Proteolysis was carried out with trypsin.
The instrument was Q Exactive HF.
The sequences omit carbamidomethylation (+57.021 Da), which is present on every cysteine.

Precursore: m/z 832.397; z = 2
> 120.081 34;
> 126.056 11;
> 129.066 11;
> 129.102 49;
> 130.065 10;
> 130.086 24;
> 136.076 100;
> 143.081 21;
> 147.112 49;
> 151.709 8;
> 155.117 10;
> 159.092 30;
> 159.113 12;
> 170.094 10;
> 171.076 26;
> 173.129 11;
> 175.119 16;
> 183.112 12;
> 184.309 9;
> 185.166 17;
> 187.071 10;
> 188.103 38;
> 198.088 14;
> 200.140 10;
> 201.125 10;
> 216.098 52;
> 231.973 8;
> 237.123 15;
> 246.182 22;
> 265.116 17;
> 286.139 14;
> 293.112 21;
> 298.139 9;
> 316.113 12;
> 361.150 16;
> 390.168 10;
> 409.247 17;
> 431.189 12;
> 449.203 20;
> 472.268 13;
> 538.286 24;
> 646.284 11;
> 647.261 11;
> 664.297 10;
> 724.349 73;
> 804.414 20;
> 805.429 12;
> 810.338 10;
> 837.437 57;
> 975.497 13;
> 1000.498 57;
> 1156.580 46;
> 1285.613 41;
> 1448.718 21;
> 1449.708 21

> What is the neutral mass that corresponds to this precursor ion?
The neutral mass is 1662.779 Da, from (m/z − 1.00728) × 2.

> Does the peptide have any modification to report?
Yes, the following: formylation on K5.

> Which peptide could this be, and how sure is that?
NTYEK[Formyl]YLGEEYVK
Match confidence: 90%
Not ruled out: none

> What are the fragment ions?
{"136.076": "Imm-Y", "724.349": "y6", "837.437": "y7", "1000.498": "y8", "216.098": "b2", "129.102": "y1-H2O", "147.112": "y1", "1156.580": "y9", "1285.613": "y10", "188.103": "a2", "130.086": "y1-NH3", "538.286": "y4", "246.182": "y2", "293.112": "internal YE", "1448.718": "y11", "449.203": "internal YEK[Formyl]", "265.116": "internal TY", "409.247": "y3", "361.150": "b3-H2O", "237.123": "internal TY-CO", "198.088": "b2-H2O", "286.139": "internal EK[Formyl]", "431.189": "internal YEK[Formyl]-H2O", "316.113": "internal GEE", "646.284": "b5-H2O", "647.261": "b5-NH3", "187.071": "internal GE", "810.338": "b6-NH3", "664.297": "b5"}

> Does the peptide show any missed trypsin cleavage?
Missed cleavages: none.

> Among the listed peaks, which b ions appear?
b2 and b5.

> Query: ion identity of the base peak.
m/z 136.076 is due to Imm-Y, that is, the immonium ion of tyrosine.